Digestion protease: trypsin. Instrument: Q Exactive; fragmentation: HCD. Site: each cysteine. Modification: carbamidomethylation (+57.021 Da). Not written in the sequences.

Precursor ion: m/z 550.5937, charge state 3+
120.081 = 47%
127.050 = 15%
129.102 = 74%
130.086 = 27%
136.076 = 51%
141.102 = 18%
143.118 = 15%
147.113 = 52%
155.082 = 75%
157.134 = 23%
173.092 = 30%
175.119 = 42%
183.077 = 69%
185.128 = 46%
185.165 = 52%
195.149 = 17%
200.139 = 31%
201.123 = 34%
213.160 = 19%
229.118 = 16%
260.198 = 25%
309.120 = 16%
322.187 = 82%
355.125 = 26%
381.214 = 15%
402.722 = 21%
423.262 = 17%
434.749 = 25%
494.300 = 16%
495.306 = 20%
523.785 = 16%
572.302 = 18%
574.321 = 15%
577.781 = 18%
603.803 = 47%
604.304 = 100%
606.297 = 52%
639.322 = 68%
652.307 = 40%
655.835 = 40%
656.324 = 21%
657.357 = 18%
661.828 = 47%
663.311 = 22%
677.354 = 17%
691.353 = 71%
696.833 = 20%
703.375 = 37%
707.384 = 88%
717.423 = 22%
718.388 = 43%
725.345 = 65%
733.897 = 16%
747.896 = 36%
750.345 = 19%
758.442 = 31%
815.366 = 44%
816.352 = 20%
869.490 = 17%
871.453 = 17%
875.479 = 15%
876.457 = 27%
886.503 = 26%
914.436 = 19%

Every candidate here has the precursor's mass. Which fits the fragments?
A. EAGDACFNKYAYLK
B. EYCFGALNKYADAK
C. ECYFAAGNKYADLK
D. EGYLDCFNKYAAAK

Choice A (EAGDACFNKYAYLK). A count of matched b and y ions gives 10 for A, 1 for B, 2 for C and 1 for D.

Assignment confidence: 0.99
Marked peaks:
Imm-F	120.081
y1-H2O	129.102
y1-NH3	130.086
Imm-Y	136.076
y1	147.113
a2	173.092
b2-H2O	183.077
y2	260.198
b4-H2O	355.125
y3	423.262
y4	494.300
y8^2	523.785
y9^2	603.803
y10^2	639.322
y5	657.357
y11^2	696.833
y12^2	725.345